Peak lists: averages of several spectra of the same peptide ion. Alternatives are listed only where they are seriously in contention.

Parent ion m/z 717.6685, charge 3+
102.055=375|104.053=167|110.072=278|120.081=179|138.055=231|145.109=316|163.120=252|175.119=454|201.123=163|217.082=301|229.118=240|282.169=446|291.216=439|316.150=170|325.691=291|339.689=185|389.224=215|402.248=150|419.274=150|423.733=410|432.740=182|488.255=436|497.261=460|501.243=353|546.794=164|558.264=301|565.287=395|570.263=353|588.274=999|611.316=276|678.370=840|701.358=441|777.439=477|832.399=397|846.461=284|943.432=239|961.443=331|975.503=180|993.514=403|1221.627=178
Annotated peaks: 175.119 y1 +R; 282.169 b1 +(+144.10)-H; 565.287 b4 +PEG; 678.370 b5 +I; 339.689 b5 2+; 777.439 b6 +V; 389.224 b6 2+; 432.740 b7 2+ +S; 993.514 b8 +E; 497.261 b8 2+; 546.794 b9 2+ +V; 1221.627 b10 +E; 611.316 b10 2+; 501.243 y4-H3PO4; 588.274 y5-H3PO4; 701.358 y6-H3PO4; 832.399 y7-H3PO4; 961.443 y8-H3PO4; 846.461 b7-H2O; 423.733 b7-H2O 2+; 975.503 b8-H2O; 488.255 b8-H2O 2+; 201.123 internal LS; 217.082 internal SE; 229.118 internal EV; 316.150 internal VSE; 102.055 Imm-E; 104.053 Imm-M; 110.072 Imm-H; 145.109 whole tag
Peptide call: (+144.10)-HPEGIVSEVEMLSS(+79.97)QER
Reliability: highly likely, 85%
Alternative assignments: (+144.10)-HPEGIVSEVEMLS(+79.97)SQER (less likely, 15%)
Mods: an iTRAQ 4-plex tag on the N-terminus and phosphorylation on S14; Chemical formula: C84[13C]3H144N24[15N]O34PS; Matched intensity: 80%; Protein: A-kinase anchor protein 12 (Akap12, Q9WTQ5); Protein's organism: Mus musculus; Stretches of unproven order: P2-G4, M11-E16

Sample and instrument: Organism(s): Mus musculus. How were the ions fragmented? By HCD.